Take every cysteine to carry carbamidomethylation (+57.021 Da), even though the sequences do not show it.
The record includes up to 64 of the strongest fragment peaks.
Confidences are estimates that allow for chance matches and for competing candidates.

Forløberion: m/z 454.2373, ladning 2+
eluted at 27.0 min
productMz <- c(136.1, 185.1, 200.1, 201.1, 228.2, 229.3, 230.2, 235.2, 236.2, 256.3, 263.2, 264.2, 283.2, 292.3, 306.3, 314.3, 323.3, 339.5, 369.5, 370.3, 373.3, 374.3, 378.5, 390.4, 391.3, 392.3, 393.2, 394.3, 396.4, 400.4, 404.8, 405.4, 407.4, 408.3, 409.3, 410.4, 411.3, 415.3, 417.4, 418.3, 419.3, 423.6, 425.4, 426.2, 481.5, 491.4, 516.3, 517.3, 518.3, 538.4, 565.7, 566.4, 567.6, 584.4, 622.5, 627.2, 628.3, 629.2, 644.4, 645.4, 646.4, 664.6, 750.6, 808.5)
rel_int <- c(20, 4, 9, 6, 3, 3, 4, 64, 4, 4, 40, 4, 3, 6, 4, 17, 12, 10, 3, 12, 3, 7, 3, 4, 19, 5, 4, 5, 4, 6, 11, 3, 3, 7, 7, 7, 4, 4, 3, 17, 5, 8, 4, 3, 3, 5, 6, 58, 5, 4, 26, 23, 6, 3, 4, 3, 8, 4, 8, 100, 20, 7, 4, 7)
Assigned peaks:
| m/z | ion |
|---|---|
| 185.1 | y(1)+ |
| 256.3 | y(2)+ |
| 370.3 | y(3)+ |
| 517.3 | y(4)+ |
| 645.4 | y(5)+ |
| 323.3 | y(5)++ |
| 808.5 | y(6)+ |
| 404.8 | y(6)++ |
| 263.2 | b(2)+ |
| 391.3 | b(3)+ |
| 538.4 | b(4)+ |
| 628.3 | y(5)-NH3+ |
| 373.3 | b(3)-H2O+ |
| 374.3 | b(3)-NH3+ |
| 235.2 | a(2)+ |
| 136.1 | imm(Y) |
| 392.3 | b(3)+ M+1 |
| 518.3 | y(4)+ M+1 |
| 629.2 | y(5)-NH3+ M+1 |
| 646.4 | y(5)+ M+1 |
Peptide: VYQFNAR[+10.0083] (prob. 99%)
Formula: C35[13C]6H60N8[15N]4O11 | Theoretical neutral mass: 906.4587 Da | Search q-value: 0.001 | Source protein: Ribosome assembly protein SQT1 (SQT1, P35184) | Position in protein: 374-380 | Taxon: Saccharomyces cerevisiae | Observed mass: 906.460 Da

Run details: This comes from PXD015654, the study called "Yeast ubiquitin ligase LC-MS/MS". Organism of origin: Saccharomyces cerevisiae. Conditions of this sample: material: cells; medium: synthetic complete medium (SILAC light/heavy); time: early logarithmic phase. Protease for the digest: trypsin. Instrument = LTQ Orbitrap Velos; fragmentation = CID. Expect fragment mass errors of up to 0.5 m/z.